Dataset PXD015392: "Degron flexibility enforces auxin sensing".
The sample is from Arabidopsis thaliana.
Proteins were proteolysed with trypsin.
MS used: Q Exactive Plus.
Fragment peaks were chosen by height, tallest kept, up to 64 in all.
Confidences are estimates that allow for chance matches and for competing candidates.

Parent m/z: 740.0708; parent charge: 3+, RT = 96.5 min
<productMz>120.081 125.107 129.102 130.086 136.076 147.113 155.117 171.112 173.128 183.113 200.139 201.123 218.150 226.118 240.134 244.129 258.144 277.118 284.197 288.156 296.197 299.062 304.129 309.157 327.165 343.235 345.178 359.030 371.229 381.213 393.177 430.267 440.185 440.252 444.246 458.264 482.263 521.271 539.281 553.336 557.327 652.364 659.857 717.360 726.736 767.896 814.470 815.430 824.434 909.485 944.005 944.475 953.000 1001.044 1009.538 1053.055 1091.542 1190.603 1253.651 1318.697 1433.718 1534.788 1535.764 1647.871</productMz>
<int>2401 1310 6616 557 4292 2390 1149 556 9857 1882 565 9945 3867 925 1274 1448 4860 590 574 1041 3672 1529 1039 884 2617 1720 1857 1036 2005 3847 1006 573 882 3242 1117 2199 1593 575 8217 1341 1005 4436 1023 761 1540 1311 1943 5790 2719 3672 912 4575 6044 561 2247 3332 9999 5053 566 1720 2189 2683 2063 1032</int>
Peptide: LSLSGLLTDKVFEYIGTYAK (very high)
PTMs: none; Mass error: -1.2 ppm; Matched intensity: 90%; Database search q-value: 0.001; Source protein: Protein TRANSPORT INHIBITOR RESPONSE 1 (TIR1, Q570C0); Observed mass: 2217.191 Da
Ions assigned: y9 at 1091.542; b2 at 201.123; a2 at 173.128; y5 at 539.281; y1-H2O at 129.102; y17^2+ at 953.000; y7 at 815.430; y10 at 1190.603; int LSG at 258.144; y8 at 944.475; y6 at 652.364; immonium Y at 136.076; y2 at 218.150; y3 at 381.213; b3-H2O at 296.197; y16^2+ at 909.485; y19^2+ at 1053.055; b5-H2O at 440.252; y14^2+ at 824.434; y13 at 1534.788; int TDK-H2O at 327.165; immonium F at 120.081; y1 at 147.113; y18^2+ at 1009.538; b5 at 458.264; y12 at 1433.718; int LSGL at 371.229; b2-H2O at 183.113; int TDK at 345.178; y11 at 1318.697; y4 at 482.263; int DK at 244.129; b6-H2O at 553.336; y13^2+ at 767.896; int LSG-H2O at 240.134; int TDKV at 444.246; int SLS at 288.156; y14 at 1647.871; y11^2+ at 659.857; int GTYA at 393.177; y17-H2O^2+ at 944.005; int FEY at 440.185; y12^2+ at 717.360; int FE at 277.118; y5-H2O at 521.271; int GLL at 284.197; a5 at 430.267; y2-H2O at 200.139; b18^2+ at 1001.044; y1-NH3 at 130.086; int GL at 171.112